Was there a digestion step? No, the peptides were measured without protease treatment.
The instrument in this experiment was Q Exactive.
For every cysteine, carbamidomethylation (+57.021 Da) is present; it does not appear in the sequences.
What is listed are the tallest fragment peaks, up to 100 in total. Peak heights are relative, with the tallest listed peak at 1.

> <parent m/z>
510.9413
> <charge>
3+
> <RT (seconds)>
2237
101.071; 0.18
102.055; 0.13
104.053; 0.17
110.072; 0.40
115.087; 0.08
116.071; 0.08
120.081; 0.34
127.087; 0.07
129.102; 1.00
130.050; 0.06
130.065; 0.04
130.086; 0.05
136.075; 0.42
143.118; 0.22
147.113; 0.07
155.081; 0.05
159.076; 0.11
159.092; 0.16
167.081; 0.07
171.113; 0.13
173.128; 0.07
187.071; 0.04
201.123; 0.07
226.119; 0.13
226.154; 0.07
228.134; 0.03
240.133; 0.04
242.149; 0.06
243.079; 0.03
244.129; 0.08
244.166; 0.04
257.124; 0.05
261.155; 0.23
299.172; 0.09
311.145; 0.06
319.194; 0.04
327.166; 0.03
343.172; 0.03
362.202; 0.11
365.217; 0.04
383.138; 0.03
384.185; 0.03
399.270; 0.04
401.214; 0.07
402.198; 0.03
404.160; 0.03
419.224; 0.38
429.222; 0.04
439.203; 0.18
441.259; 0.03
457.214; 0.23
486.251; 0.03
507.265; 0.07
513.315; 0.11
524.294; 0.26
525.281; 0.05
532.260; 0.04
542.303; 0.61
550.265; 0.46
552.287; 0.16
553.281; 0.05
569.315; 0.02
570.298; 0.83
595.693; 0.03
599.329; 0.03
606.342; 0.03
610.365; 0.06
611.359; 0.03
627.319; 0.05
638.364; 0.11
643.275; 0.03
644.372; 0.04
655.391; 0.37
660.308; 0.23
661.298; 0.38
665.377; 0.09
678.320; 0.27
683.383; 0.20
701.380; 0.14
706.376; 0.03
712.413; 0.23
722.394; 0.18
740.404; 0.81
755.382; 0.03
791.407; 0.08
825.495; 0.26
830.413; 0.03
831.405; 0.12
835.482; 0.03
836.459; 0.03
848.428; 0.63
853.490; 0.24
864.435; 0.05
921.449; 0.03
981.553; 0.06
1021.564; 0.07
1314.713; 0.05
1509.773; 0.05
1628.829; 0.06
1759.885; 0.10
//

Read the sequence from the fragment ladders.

Since the precursor at m/z 510.9413 has charge 3+, its neutral mass is 1529.802 Da.

Series: y; read from: C-terminus; start: water plus a proton (19.018):
y1 147.113: +128.095 = K
y2 261.155: +114.042 = N
y3 362.202: +101.047 = T
y4 419.224: +57.022 = G
y5 550.265: +131.041 = M
y6 678.320: +128.055 = Q
y7 791.407: +113.087 = L/I
y8 848.428: +57.021 = G
From the last y ion up to MH+: 682.38 = an open gap

Beginning at a proton (1.007), read the b ions from the N-terminus:
b ion 187.071: +186.064 = a gap that may be W, or A + D, or E + G (this step gives no order)
b ion 343.172: +156.101 = R
b ion 457.214: +114.042 = N
b ion 570.298: +113.084 = L/I
b ion 683.383: +113.085 = L/I
b ion 740.404: +57.021 = G
b ion 853.490: +113.086 = L/I
b ion 981.553: +128.063 = Q

Combined: (186.064 Da)RNLLGLQMGTNK. These steps give only the mass of each gap. Leu and Ile weigh the same, so both are written L.

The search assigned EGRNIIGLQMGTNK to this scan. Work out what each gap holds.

186.064: EG, 186.064 by calculation
Calculated mass 1529.798 Da; observed 1529.802 Da.

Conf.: 0.99
Matched peaks:
Q immonium 101.071
a1 102.055
M immonium 104.053
y1-H2O 129.102
y1-NH3 130.086
IG-CO internal 143.118
y1 147.113
a2 159.076
IG internal 171.113
b2 187.071
NI internal 228.134
LQ internal 242.149
y2-NH3 244.129
y2 261.155
GLQ internal 299.172
b3 343.172
y3 362.202
y4-H2O 401.214
y4-NH3 402.198
MGTN internal 404.160
y4 419.224
a4 429.222
b4-H2O 439.203
GRNI internal 441.259
b4 457.214
a5 542.303
y5 550.265
b5-H2O 552.287
b5 570.298
b12-NH3++ 627.319
a6 655.391
y6-H2O 660.308
y6-NH3 661.298
b6-H2O 665.377
y6 678.320
b6 683.383
y13++ 701.380
a7 712.413
b7-H2O 722.394
b7 740.404
y7 791.407
a8 825.495
y8-H2O 830.413
y8-NH3 831.405
b8-H2O 835.482
b8-NH3 836.459
y8 848.428
b8 853.490
b9 981.553